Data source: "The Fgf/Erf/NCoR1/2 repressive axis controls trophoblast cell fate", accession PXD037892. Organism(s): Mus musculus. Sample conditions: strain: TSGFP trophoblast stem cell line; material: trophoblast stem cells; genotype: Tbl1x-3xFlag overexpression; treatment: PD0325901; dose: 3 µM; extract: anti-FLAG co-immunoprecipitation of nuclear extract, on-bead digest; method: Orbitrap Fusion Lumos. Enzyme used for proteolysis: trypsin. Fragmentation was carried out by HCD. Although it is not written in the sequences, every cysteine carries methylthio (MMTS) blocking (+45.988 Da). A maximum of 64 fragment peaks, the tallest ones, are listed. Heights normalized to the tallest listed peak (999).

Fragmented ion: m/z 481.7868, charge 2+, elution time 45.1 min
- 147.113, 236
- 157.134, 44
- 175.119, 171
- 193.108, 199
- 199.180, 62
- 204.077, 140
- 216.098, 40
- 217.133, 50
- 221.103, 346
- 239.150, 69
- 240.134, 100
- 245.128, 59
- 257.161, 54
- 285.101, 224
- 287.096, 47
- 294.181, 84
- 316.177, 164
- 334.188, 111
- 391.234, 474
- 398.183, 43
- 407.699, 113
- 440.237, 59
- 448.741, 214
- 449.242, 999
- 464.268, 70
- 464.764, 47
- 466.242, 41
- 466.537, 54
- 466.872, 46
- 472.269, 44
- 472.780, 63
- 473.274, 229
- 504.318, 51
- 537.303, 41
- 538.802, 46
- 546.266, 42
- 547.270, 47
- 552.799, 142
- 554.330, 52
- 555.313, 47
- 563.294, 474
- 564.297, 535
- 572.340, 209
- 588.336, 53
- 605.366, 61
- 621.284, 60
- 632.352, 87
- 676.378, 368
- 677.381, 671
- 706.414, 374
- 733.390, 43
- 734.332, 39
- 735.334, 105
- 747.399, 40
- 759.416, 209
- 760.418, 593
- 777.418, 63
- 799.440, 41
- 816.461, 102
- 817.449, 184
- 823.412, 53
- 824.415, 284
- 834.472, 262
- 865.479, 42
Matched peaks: y1 +K at 147.11, y2 +F at 294.18, y3 +P at 391.23, y4 +L at 504.32, y5 +T at 605.37, y6 +T at 706.41, y7 +Q at 834.47, b2 +KQ at 257.16, b5 +TTL at 572.34, b7 +PF at 816.46, y5-NH3 at 588.34, y7-NH3 at 817.45, b2-H2O at 239.15, b2-NH3 at 240.13, b5-H2O at 554.33, b5-NH3 at 555.31, b7-NH3 at 799.44, p-H2O^2+ at 472.78, p-NH3^2+ at 473.27
Assignment: KQTTLPFK [99%]
Modifications: none
Mass error: -0.6 ppm
Matched intensity: 27%
Bond coverage: 7 of 7
Source protein: DNA topoisomerase 2-alpha (Top2a, Q01320)
Location: 1272-1279
Organism: Mus musculus
Residues whose order the peaks leave open: none